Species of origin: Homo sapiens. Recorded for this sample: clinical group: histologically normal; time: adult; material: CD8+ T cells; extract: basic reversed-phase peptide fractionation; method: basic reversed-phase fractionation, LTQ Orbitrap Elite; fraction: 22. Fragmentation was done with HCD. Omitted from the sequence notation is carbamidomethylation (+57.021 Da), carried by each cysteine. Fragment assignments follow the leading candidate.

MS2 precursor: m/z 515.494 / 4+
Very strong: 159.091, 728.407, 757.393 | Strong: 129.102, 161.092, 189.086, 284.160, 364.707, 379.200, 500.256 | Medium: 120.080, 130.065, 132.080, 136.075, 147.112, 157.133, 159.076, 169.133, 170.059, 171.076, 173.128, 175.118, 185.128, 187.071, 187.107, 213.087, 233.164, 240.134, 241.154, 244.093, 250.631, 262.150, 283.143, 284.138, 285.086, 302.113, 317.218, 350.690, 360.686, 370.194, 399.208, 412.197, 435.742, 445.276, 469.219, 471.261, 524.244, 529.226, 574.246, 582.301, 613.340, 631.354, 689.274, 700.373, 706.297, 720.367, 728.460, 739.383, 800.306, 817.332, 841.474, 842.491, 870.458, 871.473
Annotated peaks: 175.118 (y1 +R), 262.150 (y2 +S), 399.208 (y3 +H), 500.256 (y4 +T), 250.631 (y4²⁺), 613.340 (y5 +L), 700.373 (y6 +S), 350.690 (y6²⁺), 757.393 (y7 +G), 379.200 (y7²⁺), 435.742 (y8²⁺ +L), 471.261 (y9²⁺ +A), 739.383 (y7-H2O), 370.194 (y7-H2O²⁺), 159.091 (immonium W)
Proposed sequence: (carb)-Q(deam)KICDQWDALGSLTHSR (confidence 0.70); else (carb)-QKICDQ(deam)WDALGSLTHSR (confidence 0.10); else (carb)-QKICDQWDALGSLTHSR via the M+1 peak (confidence 0.05)
Species: Homo sapiens | Observed mass: 2057.947 Da
Looks chimeric with: TSLPWQGLK, charge 2, m/z 515.29; its peaks: 147.112 (y1), 189.086 (b2), 317.218 (y3), 445.276 (y4), 631.354 (y5), 728.407 (y6)